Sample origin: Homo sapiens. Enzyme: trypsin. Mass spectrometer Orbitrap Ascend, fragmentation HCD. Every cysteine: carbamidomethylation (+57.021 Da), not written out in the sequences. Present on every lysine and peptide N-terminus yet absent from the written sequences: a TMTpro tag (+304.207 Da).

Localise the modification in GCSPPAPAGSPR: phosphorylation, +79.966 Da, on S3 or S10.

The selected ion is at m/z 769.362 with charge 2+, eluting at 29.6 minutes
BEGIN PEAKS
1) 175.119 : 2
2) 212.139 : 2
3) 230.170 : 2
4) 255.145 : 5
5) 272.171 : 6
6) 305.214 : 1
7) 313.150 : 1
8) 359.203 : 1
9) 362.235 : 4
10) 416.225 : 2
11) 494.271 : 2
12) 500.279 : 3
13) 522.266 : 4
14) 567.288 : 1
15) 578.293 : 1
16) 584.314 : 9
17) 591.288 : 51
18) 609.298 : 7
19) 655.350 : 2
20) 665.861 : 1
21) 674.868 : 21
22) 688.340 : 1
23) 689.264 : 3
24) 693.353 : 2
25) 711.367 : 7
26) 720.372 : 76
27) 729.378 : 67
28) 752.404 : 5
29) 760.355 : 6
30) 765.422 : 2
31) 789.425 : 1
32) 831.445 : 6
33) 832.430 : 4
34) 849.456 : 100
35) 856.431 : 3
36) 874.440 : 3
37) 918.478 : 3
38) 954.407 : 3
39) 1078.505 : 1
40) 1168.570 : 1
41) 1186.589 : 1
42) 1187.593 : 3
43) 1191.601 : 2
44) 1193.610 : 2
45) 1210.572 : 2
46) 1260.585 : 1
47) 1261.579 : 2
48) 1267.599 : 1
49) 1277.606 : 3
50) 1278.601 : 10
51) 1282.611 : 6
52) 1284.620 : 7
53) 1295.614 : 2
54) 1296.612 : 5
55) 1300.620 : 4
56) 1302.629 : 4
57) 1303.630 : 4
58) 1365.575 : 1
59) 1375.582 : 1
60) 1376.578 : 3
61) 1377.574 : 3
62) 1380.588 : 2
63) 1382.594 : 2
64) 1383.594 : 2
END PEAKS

The modification sits at S3, so the peptide is GCS[Phospho]PPAPAGSPR. With the modification on S3 there is a fit to y6 at 584.314, y8 at 752.404 and y9 at 849.456; with it on S10 there is not.

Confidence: 99%
Ions assigned: 849.456 (y9); 720.372 (precursor-H3PO4²⁺); 591.288 (b3-H3PO4); 584.314 (y6); 831.445 (y9-H2O); 272.171 (y2); 760.355 (precursor-H2O²⁺); 255.145 (y2-NH3); 752.404 (y8); 362.235 (b1); 832.430 (y9-NH3); 522.266 (b2); 856.431 (b6-H3PO4); 954.407 (b6); 689.264 (b3); 918.478 (y10-H3PO4); 494.271 (a2); 175.119 (y1); 416.225 (y4); 655.350 (y7); 1078.505 (y11-H3PO4); 567.288 (y6-NH3); 305.214 (tag ion); 313.150 (internal PAGS); 359.203 (y3); 688.340 (b4-H3PO4); 1168.570 (b10-H3PO4)